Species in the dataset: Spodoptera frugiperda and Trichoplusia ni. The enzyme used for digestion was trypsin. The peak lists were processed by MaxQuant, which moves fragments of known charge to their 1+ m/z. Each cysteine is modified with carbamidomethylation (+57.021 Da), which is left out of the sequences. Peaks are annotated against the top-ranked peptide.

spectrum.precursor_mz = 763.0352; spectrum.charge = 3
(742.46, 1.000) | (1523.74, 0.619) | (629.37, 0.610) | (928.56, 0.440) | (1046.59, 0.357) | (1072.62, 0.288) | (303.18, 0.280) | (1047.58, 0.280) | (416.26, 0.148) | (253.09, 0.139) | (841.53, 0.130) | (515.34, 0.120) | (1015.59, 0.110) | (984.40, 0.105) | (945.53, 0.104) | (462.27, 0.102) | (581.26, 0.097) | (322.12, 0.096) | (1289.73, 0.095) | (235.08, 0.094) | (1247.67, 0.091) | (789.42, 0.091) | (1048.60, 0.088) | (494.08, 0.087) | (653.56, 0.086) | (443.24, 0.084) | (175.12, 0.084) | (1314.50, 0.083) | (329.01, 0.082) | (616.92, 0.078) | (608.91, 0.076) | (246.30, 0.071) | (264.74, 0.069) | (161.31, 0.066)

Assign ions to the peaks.
y1 +R (175.12); y3 +GA (303.18); y4 +L (416.26); y5 +V (515.34); y6 +N (629.37); y7 +L (742.46); y8 +V (841.53); y9 +S (928.56); y10 +S (1015.59); y11 +G (1072.62); b2 +DH (253.09); b5 +SLQ (581.26); b9 (984.40); b3-H2O (322.12)

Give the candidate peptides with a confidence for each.
DHSLQSDNSGSSGSSVLNVLGAR (confidence 99%)

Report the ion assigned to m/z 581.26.
Ion: b5. m/z: 581.26. Corresponds to the first 5 residues (DHSLQ), charge 1+.

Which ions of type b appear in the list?
b2, b5 and b9.

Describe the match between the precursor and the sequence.
Expected m/z 763.0352; deviation +0.1 ppm.